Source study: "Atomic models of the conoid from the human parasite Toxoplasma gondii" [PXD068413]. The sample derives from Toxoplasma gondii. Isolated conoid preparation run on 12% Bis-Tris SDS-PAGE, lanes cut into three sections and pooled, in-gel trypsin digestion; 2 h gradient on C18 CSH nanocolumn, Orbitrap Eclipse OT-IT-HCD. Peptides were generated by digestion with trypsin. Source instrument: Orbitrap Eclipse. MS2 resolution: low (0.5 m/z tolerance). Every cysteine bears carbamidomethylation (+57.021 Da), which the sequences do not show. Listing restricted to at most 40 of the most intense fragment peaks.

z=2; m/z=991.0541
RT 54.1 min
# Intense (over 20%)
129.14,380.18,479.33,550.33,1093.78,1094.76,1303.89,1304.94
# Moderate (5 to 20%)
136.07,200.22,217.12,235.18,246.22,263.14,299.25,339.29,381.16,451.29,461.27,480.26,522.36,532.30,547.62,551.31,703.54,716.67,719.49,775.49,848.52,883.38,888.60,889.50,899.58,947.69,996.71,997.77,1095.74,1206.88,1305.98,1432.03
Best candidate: SEYVAKPLPPPVQTVEVK
Estimated confidence: 99%
Modifications: none
Elemental formula: C92H149N21O27
Calculated monoisotopic mass: 1980.0932 Da
Precursor error: +0.2 ppm
Matched intensity: 89%
Cleavages seen: 12 of 17
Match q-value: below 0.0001
Measured neutral mass: 1980.094 Da
Residues whose order the peaks leave open: P11-V12, Q13-E16, V17-K18
Peak labels: 246.22 [y2+], 703.54 [y6+], 899.58 [y8+], 996.71 [y9+], 1093.78 [y10+], 547.62 [y10++], 1206.88 [y11+], 1303.89 [y12+], 1432.03 [y13+], 716.67 [y13++], 883.38 [y16++], 947.69 [y17++], 217.12 [b2+], 380.18 [b3+], 479.33 [b4+], 550.33 [b5+], 775.49 [b7+], 888.60 [b8+], 129.14 [y1-H2O+], 461.27 [b4-H2O+], 532.30 [b5-H2O+], 451.29 [a4+], 522.36 [a5+], 136.07 [imm Y], 381.16 [b3+ iso1], 480.26 [b4+ iso1], 551.31 [b5+ iso1], 889.50 [b8+ iso1], 997.77 [y9+ iso1], 1094.76 [y10+ iso1], 1304.94 [y12+ iso1]